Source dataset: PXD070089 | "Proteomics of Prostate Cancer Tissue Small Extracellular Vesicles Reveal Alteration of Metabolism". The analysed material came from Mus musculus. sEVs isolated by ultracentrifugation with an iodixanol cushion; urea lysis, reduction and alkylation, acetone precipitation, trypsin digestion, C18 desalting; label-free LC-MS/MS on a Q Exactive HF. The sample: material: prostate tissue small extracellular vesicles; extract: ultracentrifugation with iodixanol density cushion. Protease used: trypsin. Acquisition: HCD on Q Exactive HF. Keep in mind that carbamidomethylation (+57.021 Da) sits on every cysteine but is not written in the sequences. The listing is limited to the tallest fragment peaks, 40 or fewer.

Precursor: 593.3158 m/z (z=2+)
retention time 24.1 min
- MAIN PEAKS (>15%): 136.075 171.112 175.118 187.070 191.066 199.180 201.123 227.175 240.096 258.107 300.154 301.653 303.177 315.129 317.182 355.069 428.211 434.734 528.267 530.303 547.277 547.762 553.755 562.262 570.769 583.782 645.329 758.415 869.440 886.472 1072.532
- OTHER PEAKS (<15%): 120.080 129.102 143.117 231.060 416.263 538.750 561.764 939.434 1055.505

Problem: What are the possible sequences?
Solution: LGEQIDNLQR
Chance of being right: 99%

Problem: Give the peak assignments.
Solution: a(2) (143.117), b(2) (171.112), y(1) (175.118), int(GE) (187.070), int(EQ-H2O) (240.096), int(EQ) (258.107), b(3) (300.154), y(2) (303.177), int(GEQ) (315.129), y(3) (416.263), b(4) (428.211), y(7)-H2O^2 (434.734), y(4) (530.303), y(5) (645.329), y(6) (758.415), y(7)-NH3 (869.440), y(7) (886.472), y(9)-NH3 (1055.505), y(9) (1072.532)

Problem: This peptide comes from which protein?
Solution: Myosin-2 (Myh2, G3UW82), residues 1210 to 1219 (shared; other genes: 6).

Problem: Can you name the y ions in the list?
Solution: y1, y2, y3, y4, y5, y6, y7 and y9.

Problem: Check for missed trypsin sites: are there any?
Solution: No missed cleavages.